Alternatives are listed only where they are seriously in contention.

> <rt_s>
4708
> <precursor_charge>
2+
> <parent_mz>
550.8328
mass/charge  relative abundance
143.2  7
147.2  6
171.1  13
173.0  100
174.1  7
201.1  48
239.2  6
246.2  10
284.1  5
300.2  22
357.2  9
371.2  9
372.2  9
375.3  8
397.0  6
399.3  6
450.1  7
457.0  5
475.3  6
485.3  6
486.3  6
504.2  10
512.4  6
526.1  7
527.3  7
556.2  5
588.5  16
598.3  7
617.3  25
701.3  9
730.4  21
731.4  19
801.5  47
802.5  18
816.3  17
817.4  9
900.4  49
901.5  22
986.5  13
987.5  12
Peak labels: 147.2 [y1], 246.2 [y2], 375.3 [y3], 504.2 [y4], 617.3 [y5], 730.4 [y6], 801.5 [y7], 900.4 [y8], 201.1 [b2], 300.2 [b3], 371.2 [b4], 357.2 [y3-H2O], 486.3 [y4-H2O], 173.0 [a2], 802.5 [y7 isotope], 901.5 [y8 isotope]
Rank 1: SIVAIIEEVK [very strong]
Modified residues: none
Molecular formula: C50H89N11O16
Mass error: +2.0 ppm
Intensity explained: 66%
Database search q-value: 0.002
Precursor neutral mass: 1099.651 Da
Residues whose order the peaks leave open: S1-I2

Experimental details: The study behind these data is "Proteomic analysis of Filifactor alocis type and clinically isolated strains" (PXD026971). Sample from Filifactor alocis. Proteolytic enzyme: trypsin. Fragmentation: HCD; instrument: Orbitrap Fusion. Fragment tolerance: 0.5 m/z.